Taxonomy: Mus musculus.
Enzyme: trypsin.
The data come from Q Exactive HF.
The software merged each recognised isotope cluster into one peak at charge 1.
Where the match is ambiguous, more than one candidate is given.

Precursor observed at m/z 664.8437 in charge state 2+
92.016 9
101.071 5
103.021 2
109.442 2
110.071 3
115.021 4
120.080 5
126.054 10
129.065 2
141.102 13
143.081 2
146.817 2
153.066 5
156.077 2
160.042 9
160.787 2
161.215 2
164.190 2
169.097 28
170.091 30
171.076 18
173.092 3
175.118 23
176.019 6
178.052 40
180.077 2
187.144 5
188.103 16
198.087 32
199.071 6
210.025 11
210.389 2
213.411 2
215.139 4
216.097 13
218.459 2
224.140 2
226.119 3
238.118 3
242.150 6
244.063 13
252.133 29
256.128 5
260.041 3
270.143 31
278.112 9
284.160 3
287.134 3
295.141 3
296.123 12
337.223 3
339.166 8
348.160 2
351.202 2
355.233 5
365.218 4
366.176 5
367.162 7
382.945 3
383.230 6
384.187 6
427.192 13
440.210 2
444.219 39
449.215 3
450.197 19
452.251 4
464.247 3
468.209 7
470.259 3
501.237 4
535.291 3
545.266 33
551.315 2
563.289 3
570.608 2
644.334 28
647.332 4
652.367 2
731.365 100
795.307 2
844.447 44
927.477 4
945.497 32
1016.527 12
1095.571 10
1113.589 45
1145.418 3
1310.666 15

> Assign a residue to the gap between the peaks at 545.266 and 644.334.
The gap comes to 99.068. The residue that fits is valine (V), residue mass 99.068.

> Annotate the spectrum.
| m/z | ion |
|---|---|
| 175.118 | y1 +R |
| 444.219 | y4 +PGD |
| 545.266 | y5 +T |
| 644.334 | y6 +V |
| 731.365 | y7 +S |
| 844.447 | y8 +L |
| 945.497 | y9 +T |
| 1016.527 | y10 +A |
| 1113.589 | y11 +P |
| 216.097 | b2 +QS |
| 384.187 | b4 +PA |
| 427.192 | y4-17 |
| 464.247 | y9-18^2 |
| 1095.571 | y11-18 |
| 198.087 | b2-18 |
| 199.071 | b2-17 |
| 295.141 | b3-18 |
| 296.123 | b3-17 |
| 366.176 | b4-18 |
| 367.162 | b4-17 |
| 468.209 | b5-17 |
| 101.071 | a1 |
| 188.103 | a2 |
| 141.102 | PA-28 internal |
| 169.097 | PA internal |
| 173.092 | AT internal |
| 187.144 | TL-28 internal |
| 215.139 | TL internal |
| 238.118 | SPA-18 internal |
| 252.133 | PAT-18 internal |
| 256.128 | SPA internal |
| 270.143 | PAT internal |
| 383.230 | PATL internal |
| 470.259 | PATLS internal |

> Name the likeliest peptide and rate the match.
1. QSPATLSVTPGDR | 99%

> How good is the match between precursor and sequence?
Calc. m/z 664.8439, error -0.3 ppm.